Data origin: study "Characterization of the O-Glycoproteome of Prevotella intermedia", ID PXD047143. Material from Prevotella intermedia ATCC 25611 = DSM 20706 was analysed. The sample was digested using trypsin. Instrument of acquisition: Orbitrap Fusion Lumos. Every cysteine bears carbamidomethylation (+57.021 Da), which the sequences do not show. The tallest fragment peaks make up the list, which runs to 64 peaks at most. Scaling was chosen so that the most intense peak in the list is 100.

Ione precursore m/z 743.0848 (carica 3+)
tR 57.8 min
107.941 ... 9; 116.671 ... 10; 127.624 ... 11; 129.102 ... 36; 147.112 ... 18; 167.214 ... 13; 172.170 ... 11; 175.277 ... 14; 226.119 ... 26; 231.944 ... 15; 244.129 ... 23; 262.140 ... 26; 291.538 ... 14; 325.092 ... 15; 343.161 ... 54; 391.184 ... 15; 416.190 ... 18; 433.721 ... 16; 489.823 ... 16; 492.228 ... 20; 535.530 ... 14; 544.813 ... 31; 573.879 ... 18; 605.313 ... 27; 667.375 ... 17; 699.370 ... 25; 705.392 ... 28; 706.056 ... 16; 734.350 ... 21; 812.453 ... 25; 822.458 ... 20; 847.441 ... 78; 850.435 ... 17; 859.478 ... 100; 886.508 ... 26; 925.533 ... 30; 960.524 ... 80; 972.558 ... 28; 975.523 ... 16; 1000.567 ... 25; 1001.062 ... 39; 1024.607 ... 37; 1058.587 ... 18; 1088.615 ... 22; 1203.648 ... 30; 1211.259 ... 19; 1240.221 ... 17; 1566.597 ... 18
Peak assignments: y1 at 147.112, y2 at 262.140, y3 at 391.184, y4 at 492.228, y5 at 605.313, y6 at 734.350, y7 at 847.441, y8 at 960.524, y9 at 1088.615, y9^2 at 544.813, y10 at 1203.648, y14^2 at 822.458, y15^2 at 886.508, y17^2 at 1000.567, y17^3 at 667.375, y18^3 at 705.392, b3 at 343.161, b6 at 699.370, b7 at 812.453, b8 at 925.533, b9 at 1024.607, y1-H2O at 129.102, y2-H2O at 244.129, y17^2 M+1 at 1001.062
Best hit: INDLKDLLVDKLLELTEDK
P(correct): 99%
PTMs: none
Theoretical neutral mass: 2226.2359 Da
Explained intensity: 62%
Cleavages seen: 18 of 18
From protein: DNA-directed RNA polymerase subunit beta (rpoB, A0A2D3LHQ5)
Residues: 928-946
Species: Prevotella intermedia
Order not fixed by the main ion series: none